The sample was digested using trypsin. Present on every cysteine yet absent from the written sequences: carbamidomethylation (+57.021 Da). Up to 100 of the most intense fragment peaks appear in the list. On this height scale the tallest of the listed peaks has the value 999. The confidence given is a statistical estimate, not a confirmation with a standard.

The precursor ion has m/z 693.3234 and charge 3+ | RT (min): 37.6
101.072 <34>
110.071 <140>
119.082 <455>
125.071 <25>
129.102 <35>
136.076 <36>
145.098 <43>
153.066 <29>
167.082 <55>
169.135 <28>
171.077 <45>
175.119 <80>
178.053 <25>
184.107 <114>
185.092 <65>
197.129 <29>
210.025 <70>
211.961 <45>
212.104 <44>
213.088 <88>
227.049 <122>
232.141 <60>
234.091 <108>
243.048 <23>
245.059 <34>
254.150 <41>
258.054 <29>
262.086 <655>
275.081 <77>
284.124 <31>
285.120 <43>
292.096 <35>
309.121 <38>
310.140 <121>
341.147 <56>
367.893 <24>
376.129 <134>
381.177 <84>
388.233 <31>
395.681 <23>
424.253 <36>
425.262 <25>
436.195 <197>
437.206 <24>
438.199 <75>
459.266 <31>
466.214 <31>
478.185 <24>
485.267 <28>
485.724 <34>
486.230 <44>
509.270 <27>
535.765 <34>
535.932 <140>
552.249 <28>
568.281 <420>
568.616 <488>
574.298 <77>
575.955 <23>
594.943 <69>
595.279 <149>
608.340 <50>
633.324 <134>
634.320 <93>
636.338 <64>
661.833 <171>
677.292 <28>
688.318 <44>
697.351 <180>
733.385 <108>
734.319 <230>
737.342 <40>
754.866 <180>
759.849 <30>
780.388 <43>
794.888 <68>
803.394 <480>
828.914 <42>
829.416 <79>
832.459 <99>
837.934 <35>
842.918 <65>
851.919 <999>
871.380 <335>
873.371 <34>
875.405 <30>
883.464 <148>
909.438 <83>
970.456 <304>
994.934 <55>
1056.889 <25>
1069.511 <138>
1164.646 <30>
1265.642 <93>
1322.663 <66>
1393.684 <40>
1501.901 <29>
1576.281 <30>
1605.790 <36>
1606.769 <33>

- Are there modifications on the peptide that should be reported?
  Yes, report formylation on S15.

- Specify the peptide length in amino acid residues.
  20 residues in total.

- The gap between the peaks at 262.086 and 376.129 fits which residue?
  That is a gap of 114.043, so it matches asparagine (N) (residue mass 114.043).

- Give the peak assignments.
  {"y1 +R": 175.12, "y2 +G": 232.14, "y4 +GV": 388.23, "y5 +A": 459.27, "y6 +S(fo)": 574.30, "y7 +C": 734.32, "y8 +H": 871.38, "y8^2": 436.20, "y9 +V": 970.46, "y9^2": 485.72, "y10 +V": 1069.51, "y12 +PV": 1265.64, "y12^2": 633.32, "y13 +G": 1322.66, "y13^2": 661.83, "y14 +A": 1393.68, "y14^2": 697.35, "y15^2 +D": 754.87, "y16 +P": 1605.79, "y16^2": 803.39, "y17^2 +P": 851.92, "y17^3": 568.28, "b2 +TC": 262.09, "b3 +N": 376.13, "y16-17^2": 794.89, "y17-18^2": 842.92, "a2": 234.09, "int(PV-28)": 169.14, "int(NP-28)": 184.11, "int(PD-28)": 185.09, "int(PV)": 197.13, "int(NP)": 212.10, "int(PD)": 213.09, "int(GPV)": 254.15, "int(CN)": 275.08, "int(PDA)": 284.12, "int(PPD)": 310.14, "int(PDAG)": 341.15, "int(PPDA)": 381.18, "int(PPDAG)": 438.20, "imm. H": 110.07, "y17^3 M+1": 568.62}

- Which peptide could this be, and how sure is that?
  TCNPPDAGPVVVHCS(fo)AGVGR - strong, 90%